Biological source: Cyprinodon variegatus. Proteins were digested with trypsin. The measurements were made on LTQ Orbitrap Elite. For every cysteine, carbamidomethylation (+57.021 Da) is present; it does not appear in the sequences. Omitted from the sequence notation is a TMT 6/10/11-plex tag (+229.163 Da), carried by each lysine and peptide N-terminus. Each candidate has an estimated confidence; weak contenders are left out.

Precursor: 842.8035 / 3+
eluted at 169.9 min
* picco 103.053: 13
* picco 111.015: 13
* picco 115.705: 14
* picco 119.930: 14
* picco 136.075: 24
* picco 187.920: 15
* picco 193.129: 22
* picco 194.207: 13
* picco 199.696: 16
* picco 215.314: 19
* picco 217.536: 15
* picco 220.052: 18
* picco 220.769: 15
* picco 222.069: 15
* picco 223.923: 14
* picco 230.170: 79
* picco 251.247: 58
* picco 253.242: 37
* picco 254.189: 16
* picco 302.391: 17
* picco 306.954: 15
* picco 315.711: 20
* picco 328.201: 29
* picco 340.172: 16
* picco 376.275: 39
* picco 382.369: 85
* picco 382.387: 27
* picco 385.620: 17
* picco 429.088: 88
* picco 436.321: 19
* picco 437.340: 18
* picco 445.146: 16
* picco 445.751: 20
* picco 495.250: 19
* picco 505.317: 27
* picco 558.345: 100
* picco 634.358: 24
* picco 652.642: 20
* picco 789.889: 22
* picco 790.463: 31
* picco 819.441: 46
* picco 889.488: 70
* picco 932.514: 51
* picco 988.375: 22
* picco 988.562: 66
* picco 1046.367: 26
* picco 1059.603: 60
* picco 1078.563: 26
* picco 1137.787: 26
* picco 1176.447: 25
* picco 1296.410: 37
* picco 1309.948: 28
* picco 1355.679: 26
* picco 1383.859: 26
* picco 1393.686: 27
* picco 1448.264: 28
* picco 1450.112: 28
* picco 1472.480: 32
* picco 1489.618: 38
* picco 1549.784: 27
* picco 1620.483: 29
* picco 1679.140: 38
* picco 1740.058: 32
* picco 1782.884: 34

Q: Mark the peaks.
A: 136.075 imm. Y; 230.170 tag ion; 376.275 y1+; 505.317 y2+; 558.345 b3+; 634.358 y3+; 819.441 y5+; 889.488 b6+; 932.514 y6+; 988.562 b7+; 1059.603 b8+

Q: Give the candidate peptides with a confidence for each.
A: LTNPYAVAITSYALANEEK (99%)